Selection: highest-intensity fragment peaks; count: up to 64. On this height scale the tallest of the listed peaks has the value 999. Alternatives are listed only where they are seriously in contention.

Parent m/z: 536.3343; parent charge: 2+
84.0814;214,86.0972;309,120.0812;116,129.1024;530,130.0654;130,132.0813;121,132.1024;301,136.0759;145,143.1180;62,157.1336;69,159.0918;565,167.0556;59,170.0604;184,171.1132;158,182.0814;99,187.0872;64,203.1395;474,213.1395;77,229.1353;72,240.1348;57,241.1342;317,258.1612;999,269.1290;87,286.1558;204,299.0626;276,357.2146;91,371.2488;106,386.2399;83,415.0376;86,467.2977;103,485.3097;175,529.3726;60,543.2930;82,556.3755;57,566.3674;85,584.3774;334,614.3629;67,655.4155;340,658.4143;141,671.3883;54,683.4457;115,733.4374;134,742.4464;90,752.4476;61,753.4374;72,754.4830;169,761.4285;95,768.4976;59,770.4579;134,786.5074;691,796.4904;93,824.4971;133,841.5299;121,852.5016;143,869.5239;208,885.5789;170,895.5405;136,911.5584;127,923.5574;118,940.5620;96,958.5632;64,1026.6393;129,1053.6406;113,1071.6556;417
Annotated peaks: 132.10 [y1], 203.14 [y2], 529.37 [y5], 658.41 [y6], 786.51 [y7], 885.58 [y8], 286.16 [b2], 543.29 [b4], 671.39 [b5], 770.46 [b6], 869.52 [b7], 940.56 [b8], 768.50 [y7-H2O], 752.45 [b6-H2O], 753.44 [b6-NH3], 852.50 [b7-NH3], 258.16 [a2], 841.53 [a7], 1071.66 [precursor], 143.12 [int. VA-CO], 171.11 [int. VA], 357.21 [int. VKE], 386.24 [int. KEK], 485.31 [int. VKEK], 84.08 [K-NH3 immonium], 86.10 [L/I immonium], 159.09 [W immonium]
Leading candidate: WVKEKVVAL
Certainty: very high, 99%
Modifications: none
Calculated monoisotopic mass: 1070.6488 Da
Error: +4.9 ppm
Share of listed intensity explained: 55%
Protein: Interleukin-32 (IL32, P24001)
Residues: 175-183
Organism: Homo sapiens
Observed mass: 1070.654 Da
Order taken from the database: none

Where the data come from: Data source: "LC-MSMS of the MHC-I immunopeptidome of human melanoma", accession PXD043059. The sample derives from Homo sapiens. Recorded for this sample: extract: MHC class I immunoprecipitated peptides. These peptides were analyzed without prior protease digestion. Acquisition instrument: orbitrap.